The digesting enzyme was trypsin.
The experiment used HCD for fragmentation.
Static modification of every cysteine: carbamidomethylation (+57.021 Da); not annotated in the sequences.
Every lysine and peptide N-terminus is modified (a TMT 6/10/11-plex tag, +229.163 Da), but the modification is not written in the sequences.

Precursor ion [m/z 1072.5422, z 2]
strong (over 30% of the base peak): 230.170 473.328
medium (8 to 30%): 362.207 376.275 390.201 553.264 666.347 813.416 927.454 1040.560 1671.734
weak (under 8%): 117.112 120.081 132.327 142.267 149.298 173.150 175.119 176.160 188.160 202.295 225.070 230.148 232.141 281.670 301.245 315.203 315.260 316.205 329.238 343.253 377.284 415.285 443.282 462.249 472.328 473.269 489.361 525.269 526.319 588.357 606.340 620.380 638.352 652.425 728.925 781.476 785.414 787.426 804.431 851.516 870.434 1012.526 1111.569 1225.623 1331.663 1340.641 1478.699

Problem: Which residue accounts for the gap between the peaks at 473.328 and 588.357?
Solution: The residue mass of aspartate (D) is 115.027, which matches the gap of 115.029.

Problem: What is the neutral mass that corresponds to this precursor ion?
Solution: Result 2143.070 Da; calc: (m/z − 1.00728) × 2.

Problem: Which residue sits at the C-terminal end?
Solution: K = lysine.

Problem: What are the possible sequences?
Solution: CYLFGGLANDSEDPK
Conf.: 0.99

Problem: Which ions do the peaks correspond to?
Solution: 120.081 [immonium F], 230.170 [whole tag], 362.207 [a1], 376.275 [y1], 390.201 [b1], 473.328 [y2], 525.269 [a2], 553.264 [b2], 588.357 [y3], 638.352 [a3], 666.347 [b3], 804.431 [y5], 813.416 [b4], 870.434 [b5], 927.454 [b6], 1111.569 [b8], 1225.623 [b9], 1331.663 [y11], 1340.641 [b10], 1671.734 [b13]

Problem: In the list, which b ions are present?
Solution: b1, b2, b3, b4, b5, b6, b8, b9, b10 and b13.